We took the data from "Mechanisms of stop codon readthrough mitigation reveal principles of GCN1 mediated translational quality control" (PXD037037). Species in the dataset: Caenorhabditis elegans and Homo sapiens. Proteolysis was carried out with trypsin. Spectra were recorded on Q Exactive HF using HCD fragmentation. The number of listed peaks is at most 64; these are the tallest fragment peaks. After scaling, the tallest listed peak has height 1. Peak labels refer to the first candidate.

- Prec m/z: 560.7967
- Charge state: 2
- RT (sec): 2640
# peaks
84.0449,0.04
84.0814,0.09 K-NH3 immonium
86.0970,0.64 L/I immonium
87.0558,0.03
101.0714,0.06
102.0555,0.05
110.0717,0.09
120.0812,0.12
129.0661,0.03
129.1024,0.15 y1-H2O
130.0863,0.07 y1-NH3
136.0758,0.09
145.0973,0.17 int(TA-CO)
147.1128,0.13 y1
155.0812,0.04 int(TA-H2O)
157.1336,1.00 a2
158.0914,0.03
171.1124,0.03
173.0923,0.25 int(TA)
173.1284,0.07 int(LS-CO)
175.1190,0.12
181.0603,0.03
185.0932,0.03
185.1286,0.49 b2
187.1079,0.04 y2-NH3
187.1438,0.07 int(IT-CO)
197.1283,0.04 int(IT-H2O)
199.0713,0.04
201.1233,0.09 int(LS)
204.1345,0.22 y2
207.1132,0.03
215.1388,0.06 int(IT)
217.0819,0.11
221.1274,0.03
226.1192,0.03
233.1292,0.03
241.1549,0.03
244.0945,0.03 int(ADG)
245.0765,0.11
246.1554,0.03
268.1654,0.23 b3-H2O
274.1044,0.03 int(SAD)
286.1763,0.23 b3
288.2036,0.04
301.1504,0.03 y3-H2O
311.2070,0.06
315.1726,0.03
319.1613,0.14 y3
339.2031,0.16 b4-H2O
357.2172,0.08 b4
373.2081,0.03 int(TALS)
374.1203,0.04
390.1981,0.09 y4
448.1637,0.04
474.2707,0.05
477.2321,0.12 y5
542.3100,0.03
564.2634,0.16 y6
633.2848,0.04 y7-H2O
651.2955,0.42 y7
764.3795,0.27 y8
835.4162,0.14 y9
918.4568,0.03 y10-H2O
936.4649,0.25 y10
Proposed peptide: AITALSSSADGK
Estimated confidence: 0.99
Elemental formula: C46H81N13O19 | Bonds covered: 10 of 11 | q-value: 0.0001 | Source protein: Actin-interacting protein 1 (unc-78, Q11176) | Taxon: Caenorhabditis elegans | Measured neutral mass: 1119.579 Da | Residues whose order the peaks leave open: A1-I2